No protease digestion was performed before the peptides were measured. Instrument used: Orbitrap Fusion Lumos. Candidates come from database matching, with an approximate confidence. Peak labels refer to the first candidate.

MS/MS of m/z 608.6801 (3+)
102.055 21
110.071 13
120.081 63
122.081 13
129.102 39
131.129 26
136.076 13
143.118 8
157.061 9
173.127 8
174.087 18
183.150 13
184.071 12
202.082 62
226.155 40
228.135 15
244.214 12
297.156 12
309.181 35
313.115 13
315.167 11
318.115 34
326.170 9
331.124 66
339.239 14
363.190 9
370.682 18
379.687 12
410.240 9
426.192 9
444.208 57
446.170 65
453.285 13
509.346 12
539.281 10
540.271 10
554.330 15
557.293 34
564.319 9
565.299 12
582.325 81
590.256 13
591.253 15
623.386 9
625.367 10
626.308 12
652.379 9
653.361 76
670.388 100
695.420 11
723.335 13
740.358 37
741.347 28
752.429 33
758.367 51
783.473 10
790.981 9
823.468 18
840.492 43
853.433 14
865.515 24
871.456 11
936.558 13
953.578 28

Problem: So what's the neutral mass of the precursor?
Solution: The neutral mass is 1823.018 Da, from (m/z − 1.00728) × 3.

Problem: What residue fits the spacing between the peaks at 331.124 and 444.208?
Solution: For a gap of 113.084, the match is leucine or isoleucine (L/I), with residue mass 113.084.

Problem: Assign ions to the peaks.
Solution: 670.388 y6, 783.473 y7 +L, 840.492 y8 +G, 953.578 y9 +L, 202.082 b2 +NS, 331.124 b3 +E, 444.208 b4 +I, 557.293 b5 +I, 758.367 b7 +NS, 871.456 b8 +I, 652.379 y6-H2O, 653.361 y6-NH3, 823.468 y8-NH3, 936.558 y9-NH3, 625.367 y12-H2O^2, 184.071 b2-H2O, 313.115 b3-H2O, 539.281 b5-H2O, 540.271 b5-NH3, 740.358 b7-H2O, 741.347 b7-NH3, 853.433 b8-H2O, 174.087 a2, 226.155 PK internal, 228.135 IN internal, 297.156 INS-H2O internal, 315.167 INS internal, 339.239 LPK internal, 453.285 PKLN internal, 582.325 PKLNE internal, 102.055 immonium E

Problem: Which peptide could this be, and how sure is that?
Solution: NSEIINSILGLPKLNEA-[-0.9840], 99%

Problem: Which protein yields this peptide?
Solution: Neuropeptide (A0A2U9PG09), residues 63 to 79.

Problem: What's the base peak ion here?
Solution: Peak m/z 670.388 -> y6: the last 6 residues (PKLNEA), charge 1+.

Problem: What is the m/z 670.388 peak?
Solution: The ion y6 accounts for m/z 670.388: the last 6 residues (PKLNEA), charge 1+.

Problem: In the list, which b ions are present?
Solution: b2, b3, b4, b5, b7 and b8.